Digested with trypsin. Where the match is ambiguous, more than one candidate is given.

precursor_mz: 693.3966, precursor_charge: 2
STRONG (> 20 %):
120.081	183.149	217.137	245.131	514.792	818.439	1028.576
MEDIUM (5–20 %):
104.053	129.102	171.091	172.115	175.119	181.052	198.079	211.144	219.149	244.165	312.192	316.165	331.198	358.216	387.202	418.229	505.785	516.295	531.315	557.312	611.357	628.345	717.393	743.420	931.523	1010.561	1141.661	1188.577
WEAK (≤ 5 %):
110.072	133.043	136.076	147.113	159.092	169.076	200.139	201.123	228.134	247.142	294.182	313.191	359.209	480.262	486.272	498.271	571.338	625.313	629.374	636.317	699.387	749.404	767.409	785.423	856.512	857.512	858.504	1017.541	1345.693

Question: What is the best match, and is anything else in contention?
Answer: MLLPLTWLSSPK (99%)

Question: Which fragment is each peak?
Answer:
- 104.053: imm. M
- 129.102: y(1)-H2O
- 147.113: y(1)
- 159.092: imm. W
- 183.149: LP-CO internal
- 201.123: LS internal
- 211.144: LP internal
- 217.137: a(2)
- 244.165: y(2)
- 245.131: b(2)
- 294.182: PLT-H2O internal
- 312.192: PLT internal
- 331.198: y(3)
- 358.216: b(3)
- 387.202: WLS internal
- 418.229: y(4)
- 498.271: PLTW internal
- 505.785: y(9)-H2O++
- 514.792: y(9)++
- 531.315: y(5)
- 571.338: y(10)++
- 611.357: PLTWL internal
- 699.387: y(6)-H2O
- 717.393: y(6)
- 818.439: y(7)
- 931.523: y(8)
- 1010.561: y(9)-H2O
- 1028.576: y(9)
- 1141.661: y(10)

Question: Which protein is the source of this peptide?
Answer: NADH-ubiquinone oxidoreductase chain 4 (Mtnd4, P03911), residues 10 to 21; the same sequence is also encoded elsewhere (other genes: 2).

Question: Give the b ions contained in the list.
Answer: b2 and b3.